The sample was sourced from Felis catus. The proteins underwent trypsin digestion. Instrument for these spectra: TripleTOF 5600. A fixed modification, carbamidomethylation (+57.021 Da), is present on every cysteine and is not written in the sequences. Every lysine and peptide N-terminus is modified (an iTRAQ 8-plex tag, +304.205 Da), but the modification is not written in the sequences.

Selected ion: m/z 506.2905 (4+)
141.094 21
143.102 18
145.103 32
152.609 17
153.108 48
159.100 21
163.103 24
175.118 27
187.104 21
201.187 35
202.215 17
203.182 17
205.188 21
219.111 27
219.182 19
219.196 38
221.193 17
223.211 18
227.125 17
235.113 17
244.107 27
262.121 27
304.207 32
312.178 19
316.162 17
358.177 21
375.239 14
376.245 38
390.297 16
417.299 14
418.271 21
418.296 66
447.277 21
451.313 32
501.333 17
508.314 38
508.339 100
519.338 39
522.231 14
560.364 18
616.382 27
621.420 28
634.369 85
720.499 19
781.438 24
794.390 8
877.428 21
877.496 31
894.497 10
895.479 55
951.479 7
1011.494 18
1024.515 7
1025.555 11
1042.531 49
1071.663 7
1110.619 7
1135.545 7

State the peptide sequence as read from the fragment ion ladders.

The precursor ion at m/z 506.2905 carries charge 4+, so its neutral mass is 2021.133 Da.

Reading the y ions from the C-terminus, with water plus a proton (19.018) as the start:
y1 451.313: +432.295 = K(+304.21)
y2 508.339: +57.026 = G
y3 621.420: +113.081 = L/I
y4 720.499: +99.079 = V
Step from the final y ion to the whole peptide (MH+): 1301.64 = residues left unassigned

b ladder from the N-terminus, baseline proton = 1.007:
b1 418.296: +417.289 = L/I with the terminal +304.21
b2 519.338: +101.042 = T
b3 634.369: +115.031 = D
b4 781.438: +147.069 = F
b5 895.479: +114.041 = N

The complement of y 720.499 lies 407.17 from b 895.479: residues left unassigned

Result: LTDFN(407.17 Da)VLGK, incomplete where a mass is shown. L stands for leucine or isoleucine, which have the same mass.

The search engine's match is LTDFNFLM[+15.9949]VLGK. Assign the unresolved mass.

Gap 407.17 -> FLM[+15.9949] (407.188)
Its calculated mass is 2021.148 Da, and the precursor gives 2021.133.

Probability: 99%
Explained peaks: 390.297 (a(1)+), 418.296 (b(1)+), 451.313 (y(1)+), 501.333 (b(2)-H2O+), 508.339 (y(2)+), 519.338 (b(2)+), 621.420 (y(3)+), 634.369 (b(3)+), 720.499 (y(4)+), 781.438 (b(4)+), 895.479 (b(5)+)